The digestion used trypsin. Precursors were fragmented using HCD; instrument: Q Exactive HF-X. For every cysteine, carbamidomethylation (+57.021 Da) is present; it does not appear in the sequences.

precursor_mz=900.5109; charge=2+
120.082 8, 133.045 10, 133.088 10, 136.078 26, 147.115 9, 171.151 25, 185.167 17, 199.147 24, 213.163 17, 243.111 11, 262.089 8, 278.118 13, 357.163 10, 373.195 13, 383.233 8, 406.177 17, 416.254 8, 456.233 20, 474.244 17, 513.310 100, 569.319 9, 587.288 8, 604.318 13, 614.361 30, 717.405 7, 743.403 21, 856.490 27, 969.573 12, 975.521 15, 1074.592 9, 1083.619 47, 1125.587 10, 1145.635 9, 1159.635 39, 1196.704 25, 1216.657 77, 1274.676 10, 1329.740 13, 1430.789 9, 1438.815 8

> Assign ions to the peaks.
ion	m/z
Imm-Y	136.08
y1	147.12
a2	171.15
b2	199.15
NQ internal	243.11
YN internal	278.12
YNQ internal	406.18
y4	416.25
y5	513.31
b5-NH3	587.29
b5	604.32
y6	614.36
b6	717.41
y7	743.40
y8	856.49
y9	969.57
y10	1083.62
y11	1196.70
y13	1438.82

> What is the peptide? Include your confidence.
1. VVYNQINLLETPPTAK - almost certain, 99%

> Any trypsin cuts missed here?
It has none.

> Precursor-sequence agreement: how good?
Theoretical m/z = 900.4987, thus error = +13.5 ppm.